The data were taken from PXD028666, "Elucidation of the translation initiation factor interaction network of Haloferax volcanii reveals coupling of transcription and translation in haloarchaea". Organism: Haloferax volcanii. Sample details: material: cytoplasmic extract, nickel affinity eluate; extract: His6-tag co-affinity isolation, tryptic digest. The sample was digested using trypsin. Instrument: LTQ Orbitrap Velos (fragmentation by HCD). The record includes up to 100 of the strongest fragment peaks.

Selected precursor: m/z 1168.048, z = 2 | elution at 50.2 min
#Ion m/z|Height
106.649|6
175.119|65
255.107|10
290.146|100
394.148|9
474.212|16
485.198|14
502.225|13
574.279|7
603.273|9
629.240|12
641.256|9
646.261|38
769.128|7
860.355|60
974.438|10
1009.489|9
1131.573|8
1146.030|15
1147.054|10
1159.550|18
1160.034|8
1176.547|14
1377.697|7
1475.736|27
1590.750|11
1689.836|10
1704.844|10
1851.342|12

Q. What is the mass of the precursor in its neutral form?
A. 2334.081 Da, found by subtracting 1.00728 from the m/z and multiplying the difference by 2.

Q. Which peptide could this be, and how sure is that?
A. MADRGDVDVTVTTGGTGVTPDDR (near certain, 99%)

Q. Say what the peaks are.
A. y1 175.119; y2 290.146; y4 502.225; y5 603.273; y12 1176.547; y15 1475.736; y16 1590.750; y17 1689.836; y20++ 1009.489; b4 474.212; b6 646.261; b8 860.355; b11 1159.550; y4-NH3 485.198; b6-NH3 629.240

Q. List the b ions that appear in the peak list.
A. b4, b6, b8 and b11.